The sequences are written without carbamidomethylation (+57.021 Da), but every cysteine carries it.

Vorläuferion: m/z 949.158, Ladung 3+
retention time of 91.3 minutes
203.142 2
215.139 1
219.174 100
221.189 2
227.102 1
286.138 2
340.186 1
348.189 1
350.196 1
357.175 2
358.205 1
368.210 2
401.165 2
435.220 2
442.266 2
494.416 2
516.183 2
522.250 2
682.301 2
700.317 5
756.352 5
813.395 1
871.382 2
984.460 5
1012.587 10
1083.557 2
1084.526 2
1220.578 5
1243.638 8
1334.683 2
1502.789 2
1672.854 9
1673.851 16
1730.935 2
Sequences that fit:
  GFRLADGLDDLPEILHVLDSFSSSNK, 90%
Chemical formula: C126H197N33O42
Bond coverage: 8 of 25
Measured neutral mass: 2844.452 Da
Peak labels:
y15 M+1	1673.851
y15	1672.854
y11	1220.578
y9	984.460
y7	756.352
y5	522.250
y8	871.382
y4	435.220
y3	348.189

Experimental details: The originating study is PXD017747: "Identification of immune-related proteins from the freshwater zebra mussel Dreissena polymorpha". Source organism: Dreissena polymorpha. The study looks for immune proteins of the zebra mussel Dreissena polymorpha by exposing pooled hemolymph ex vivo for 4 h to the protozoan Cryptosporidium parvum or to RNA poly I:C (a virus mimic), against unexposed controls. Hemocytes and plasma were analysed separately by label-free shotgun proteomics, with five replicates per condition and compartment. Enzyme used for proteolysis: trypsin. Instrument for these spectra: Q Exactive HF.